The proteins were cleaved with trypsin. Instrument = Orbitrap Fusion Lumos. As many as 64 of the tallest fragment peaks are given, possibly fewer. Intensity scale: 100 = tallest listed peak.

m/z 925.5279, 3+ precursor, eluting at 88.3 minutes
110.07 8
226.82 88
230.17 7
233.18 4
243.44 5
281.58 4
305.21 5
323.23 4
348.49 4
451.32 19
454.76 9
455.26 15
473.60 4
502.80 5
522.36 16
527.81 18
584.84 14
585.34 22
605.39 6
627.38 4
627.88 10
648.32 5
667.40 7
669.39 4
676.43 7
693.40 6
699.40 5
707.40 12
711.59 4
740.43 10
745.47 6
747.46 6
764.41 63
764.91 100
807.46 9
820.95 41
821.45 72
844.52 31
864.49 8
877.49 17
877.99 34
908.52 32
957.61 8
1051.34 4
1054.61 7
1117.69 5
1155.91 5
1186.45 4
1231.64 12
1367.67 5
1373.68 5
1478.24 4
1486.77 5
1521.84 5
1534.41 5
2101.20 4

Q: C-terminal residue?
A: K (lysine).

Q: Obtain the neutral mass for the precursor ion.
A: First m/z − 1.00728, then × 3: 2773.562 Da.

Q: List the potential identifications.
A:
1) [TMTpro]-MK[TMTpro]ADNPFDLLLPAAM[Oxidation]AK[TMTpro], probability 99%

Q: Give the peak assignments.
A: 305.21 [intact tag], 451.32 [y1], 454.76 [y6++], 522.36 [y2], 527.81 [b4++], 584.84 [b5++], 605.39 [y3-CH4SO], 669.39 [y3], 676.43 [y4-CH4SO], 740.43 [y4], 747.46 [y5-CH4SO], 764.41 [b8++], 764.91 [b8++ M+1], 820.95 [b9++], 821.45 [b9++ M+1], 844.52 [y6-CH4SO], 877.49 [b10++], 877.99 [b10++ M+1], 908.52 [y6], 957.61 [y7-CH4SO], 1054.61 [b4]

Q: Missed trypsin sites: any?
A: Cleavage did not occur after K2; the total is 1.